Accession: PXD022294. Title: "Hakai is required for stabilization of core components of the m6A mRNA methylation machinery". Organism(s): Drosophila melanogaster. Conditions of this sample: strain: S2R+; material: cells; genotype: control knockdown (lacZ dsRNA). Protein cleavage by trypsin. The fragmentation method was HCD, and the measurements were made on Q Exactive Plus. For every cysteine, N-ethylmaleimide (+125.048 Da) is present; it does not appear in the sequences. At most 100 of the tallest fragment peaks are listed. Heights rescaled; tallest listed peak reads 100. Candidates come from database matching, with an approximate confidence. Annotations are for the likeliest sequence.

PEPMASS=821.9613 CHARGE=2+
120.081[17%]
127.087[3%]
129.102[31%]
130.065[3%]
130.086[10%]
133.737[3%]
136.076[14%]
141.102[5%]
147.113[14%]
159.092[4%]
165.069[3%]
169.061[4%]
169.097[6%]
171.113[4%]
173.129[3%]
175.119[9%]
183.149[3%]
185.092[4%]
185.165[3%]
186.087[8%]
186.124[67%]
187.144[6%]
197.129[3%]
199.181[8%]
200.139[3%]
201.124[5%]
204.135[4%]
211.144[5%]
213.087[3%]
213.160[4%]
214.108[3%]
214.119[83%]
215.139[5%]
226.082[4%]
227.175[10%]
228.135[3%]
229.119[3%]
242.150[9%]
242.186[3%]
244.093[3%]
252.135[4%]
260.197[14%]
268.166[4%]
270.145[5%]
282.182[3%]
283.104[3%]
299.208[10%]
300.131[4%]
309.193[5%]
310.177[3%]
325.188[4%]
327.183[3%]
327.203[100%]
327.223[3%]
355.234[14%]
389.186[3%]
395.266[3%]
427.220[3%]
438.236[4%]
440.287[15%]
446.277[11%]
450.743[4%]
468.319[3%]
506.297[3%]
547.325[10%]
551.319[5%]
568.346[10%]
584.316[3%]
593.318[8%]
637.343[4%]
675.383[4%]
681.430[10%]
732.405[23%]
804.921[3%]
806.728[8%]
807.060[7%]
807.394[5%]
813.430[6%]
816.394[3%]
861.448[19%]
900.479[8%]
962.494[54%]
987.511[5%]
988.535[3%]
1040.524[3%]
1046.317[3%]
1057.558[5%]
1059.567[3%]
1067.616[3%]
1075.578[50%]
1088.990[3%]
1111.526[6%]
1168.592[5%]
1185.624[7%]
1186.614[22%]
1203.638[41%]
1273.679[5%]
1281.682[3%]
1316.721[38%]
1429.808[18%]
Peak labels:
147.113,y1
260.197,y2
446.277,y3
547.325,y4
675.383,y5
732.405,y6
861.448,y7
962.494,y8
1075.578,y9
1203.638,y10
1316.721,y11
1429.808,y12
214.119,b2
327.203,b3
440.287,b4
568.346,b5
681.430,b6
129.102,y1-H2O
130.086,y1-NH3
242.186,y2-H2O
1185.624,y10-H2O
1186.614,y10-NH3
593.318,y10-H2O^2+
309.193,b3-H2O
310.177,b3-NH3
551.319,b5-NH3
186.124,a2
299.208,a3
185.165,internal-VL-CO
186.087,internal-GQ
187.144,internal-LT-CO
197.129,internal-LT-H2O
199.181,internal-LL-CO
213.160,internal-VL
215.139,internal-LT
227.175,internal-LL
242.150,internal-LQ
355.234,internal-LLQ
468.319,internal-LLQL
159.092,immonium W
Best hit: NVLLQLTEGQTWLK
Confidence in the match: firm, 99%
PTMs: none | Elemental formula: C75H123N19O22 | Precursor error: -0.6 ppm | Share of listed intensity explained: 74% | Cleavages seen: 12 of 13 | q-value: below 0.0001 | Protein's organism: Drosophila melanogaster | Residues the ladder does not order: N1-V2